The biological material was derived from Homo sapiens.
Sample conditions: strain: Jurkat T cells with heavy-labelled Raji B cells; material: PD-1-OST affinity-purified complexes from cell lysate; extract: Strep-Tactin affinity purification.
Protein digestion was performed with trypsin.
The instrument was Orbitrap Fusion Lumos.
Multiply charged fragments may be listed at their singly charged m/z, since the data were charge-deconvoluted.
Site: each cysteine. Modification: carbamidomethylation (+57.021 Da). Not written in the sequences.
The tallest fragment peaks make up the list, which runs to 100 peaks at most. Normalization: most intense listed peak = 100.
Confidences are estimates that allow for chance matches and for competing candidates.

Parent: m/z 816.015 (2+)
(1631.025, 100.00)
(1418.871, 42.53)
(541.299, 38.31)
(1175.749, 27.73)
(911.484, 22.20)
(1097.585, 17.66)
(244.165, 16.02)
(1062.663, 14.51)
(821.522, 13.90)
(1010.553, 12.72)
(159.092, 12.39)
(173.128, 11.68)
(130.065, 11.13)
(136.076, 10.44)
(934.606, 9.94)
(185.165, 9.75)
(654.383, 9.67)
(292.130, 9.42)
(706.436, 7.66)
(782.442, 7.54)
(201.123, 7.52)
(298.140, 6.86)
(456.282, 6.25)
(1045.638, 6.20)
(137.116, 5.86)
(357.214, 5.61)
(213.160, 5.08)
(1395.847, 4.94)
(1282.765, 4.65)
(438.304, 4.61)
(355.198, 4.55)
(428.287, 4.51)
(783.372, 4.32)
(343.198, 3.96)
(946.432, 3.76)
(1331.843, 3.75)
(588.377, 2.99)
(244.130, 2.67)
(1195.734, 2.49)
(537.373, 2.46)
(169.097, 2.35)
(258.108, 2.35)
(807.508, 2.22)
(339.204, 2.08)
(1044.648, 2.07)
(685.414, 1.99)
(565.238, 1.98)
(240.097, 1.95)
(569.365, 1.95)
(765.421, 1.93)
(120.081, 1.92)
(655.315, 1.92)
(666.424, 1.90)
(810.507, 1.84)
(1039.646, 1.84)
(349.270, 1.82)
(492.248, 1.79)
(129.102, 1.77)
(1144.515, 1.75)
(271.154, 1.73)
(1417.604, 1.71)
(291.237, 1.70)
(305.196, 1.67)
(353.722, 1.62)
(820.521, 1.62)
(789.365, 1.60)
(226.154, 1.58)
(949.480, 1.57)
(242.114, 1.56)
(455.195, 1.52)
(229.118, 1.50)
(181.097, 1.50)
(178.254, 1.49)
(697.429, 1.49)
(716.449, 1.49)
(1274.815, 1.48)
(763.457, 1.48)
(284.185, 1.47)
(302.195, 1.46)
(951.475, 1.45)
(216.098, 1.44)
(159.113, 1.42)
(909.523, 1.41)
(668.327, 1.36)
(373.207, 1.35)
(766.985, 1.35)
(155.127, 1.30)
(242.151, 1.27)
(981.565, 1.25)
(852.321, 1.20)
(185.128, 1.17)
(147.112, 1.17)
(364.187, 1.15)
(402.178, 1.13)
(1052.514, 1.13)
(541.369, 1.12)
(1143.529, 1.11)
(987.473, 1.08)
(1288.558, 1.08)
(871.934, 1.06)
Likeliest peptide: VISGVLQLGNIVFK[+8.0142]K[+8.0142]
Posterior probability: 99%
Modifications: a heavy SILAC label on K14 and a heavy SILAC label on K15 | Matched intensity: 49% | Protein match: Myosin-9 (MYH9, P35579) | Residues: 342-356 | Protein's organism: Homo sapiens | Neutral mass: 1630.015 Da | Order not shown by the fragments: V1-I2, G9-N10
Peaks accounted for: 120.08 imm. F, 137.12 y(1)-H2O, 155.13 y(1), 185.17 a(2), 213.16 b(2), 244.13 SGV internal, 291.24 y(2), 339.20 b(4)-H2O, 357.21 b(4), 428.29 a(5), 438.30 y(3), 456.28 b(5), 537.37 y(4), 541.37 a(6), 569.37 b(6), 588.38 y(10)^2+, 666.42 y(12)^2+, 697.43 b(7), 807.51 precursor-NH3^2+, 810.51 b(8), 821.52 y(7), 934.61 y(8), 981.57 b(10), 1045.64 y(9)-NH3, 1062.66 y(9), 1175.75 y(10), 1274.82 y(11), 1331.84 y(12), 1418.87 y(13), 1631.03 precursor